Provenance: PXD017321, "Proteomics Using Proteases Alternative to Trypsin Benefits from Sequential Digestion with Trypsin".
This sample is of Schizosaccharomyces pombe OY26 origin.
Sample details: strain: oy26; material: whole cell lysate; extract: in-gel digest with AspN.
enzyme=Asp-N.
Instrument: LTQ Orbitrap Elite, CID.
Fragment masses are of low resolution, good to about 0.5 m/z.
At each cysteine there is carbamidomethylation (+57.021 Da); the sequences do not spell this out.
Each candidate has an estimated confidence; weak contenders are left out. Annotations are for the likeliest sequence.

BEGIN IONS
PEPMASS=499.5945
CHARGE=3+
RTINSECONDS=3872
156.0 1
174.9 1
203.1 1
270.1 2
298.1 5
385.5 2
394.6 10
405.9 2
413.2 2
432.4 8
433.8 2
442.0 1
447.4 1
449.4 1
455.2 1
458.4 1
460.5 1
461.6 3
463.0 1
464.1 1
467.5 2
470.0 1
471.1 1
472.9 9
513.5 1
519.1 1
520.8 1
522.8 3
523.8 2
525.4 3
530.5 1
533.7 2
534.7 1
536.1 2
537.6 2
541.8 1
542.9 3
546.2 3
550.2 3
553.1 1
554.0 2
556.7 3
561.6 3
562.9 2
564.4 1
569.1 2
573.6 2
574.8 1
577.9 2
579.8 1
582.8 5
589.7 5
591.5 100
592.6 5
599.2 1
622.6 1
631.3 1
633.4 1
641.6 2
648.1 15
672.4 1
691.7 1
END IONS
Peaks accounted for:
542.9: y9(2+)
591.5: y10(2+) +P
394.6: y10(3+)
648.1: y11(2+) +L
432.4: y11(3+)
298.1: b3-H2O
Top hit: DSLPDSLKERISH, almost certain
Modified residues: none; Theoretical neutral mass: 1495.7631 Da; Explained intensity: 57%; Bond coverage: 3 of 12; Source protein: Putative alpha,alpha-trehalose-phosphate synthase [UDP-forming] 106 kDa subunit (SPAC2E11.16c, O14081); Protein positions: 239-251; Observed mass: 1495.762 Da